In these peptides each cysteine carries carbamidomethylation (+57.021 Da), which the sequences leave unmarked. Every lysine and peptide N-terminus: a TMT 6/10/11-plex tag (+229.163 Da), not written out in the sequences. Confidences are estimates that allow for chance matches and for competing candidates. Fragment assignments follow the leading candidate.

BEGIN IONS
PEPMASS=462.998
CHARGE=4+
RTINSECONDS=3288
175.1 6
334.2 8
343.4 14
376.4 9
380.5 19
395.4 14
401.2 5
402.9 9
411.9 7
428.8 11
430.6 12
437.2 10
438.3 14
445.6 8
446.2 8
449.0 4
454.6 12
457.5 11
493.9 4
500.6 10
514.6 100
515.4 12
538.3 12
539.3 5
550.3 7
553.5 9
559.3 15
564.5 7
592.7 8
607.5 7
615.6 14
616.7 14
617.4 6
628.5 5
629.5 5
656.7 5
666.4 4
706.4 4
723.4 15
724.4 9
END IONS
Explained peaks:
| m/z | ion |
|---|---|
| 175.1 | y1 +R |
| 437.2 | y3 +FD |
| 538.3 | y4 +T |
| 666.4 | y5 +Q |
| 723.4 | y6 +G |
| 411.9 | y7++ +V |
| 514.6 | b6++ |
| 343.4 | b6+++ |
| 376.4 | b7+++ +V |
| 592.7 | b8++ +G |
| 395.4 | b8+++ |
| 656.7 | b9++ +Q |
| 438.3 | b9+++ |
| 559.3 | b12+++ +TFD |
| 402.9 | y7-H2O++ |
| 539.3 | y4 13C |
| 724.4 | y6 13C |
Possible sequences:
#1 RFPPYHVGQTFDR - confident, 99%
Modified residues: only the fixed ones; Explained intensity: 56%; Backbone bonds with an ion: 6 of 12; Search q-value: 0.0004; Protein: Y-box-binding protein 3 (YBX3, P16989); Residues: 236-248; Observed mass: 1847.963 Da; Residues whose order the peaks leave open: R1-H6, F11-D12

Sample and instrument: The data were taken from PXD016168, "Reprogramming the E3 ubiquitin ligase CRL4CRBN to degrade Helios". Organism(s): Homo sapiens. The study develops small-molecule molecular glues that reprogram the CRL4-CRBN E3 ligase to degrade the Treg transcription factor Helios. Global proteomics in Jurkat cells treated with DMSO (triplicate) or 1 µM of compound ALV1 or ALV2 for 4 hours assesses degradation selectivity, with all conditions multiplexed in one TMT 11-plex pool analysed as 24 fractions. Sample conditions: run type: fraction series; strain: Jurkat; material: cells; health: T-cell acute lymphoblastic leukemia cell line; time: 4 hours; tmt channels: vehicle (DMSO) x3, ALV1 1 µM, ALV2 1 µM; fraction: 12. The protease here was trypsin. Recorded with CID fragmentation (instrument: Orbitrap Fusion Lumos). Fragment tolerance: 0.5 m/z.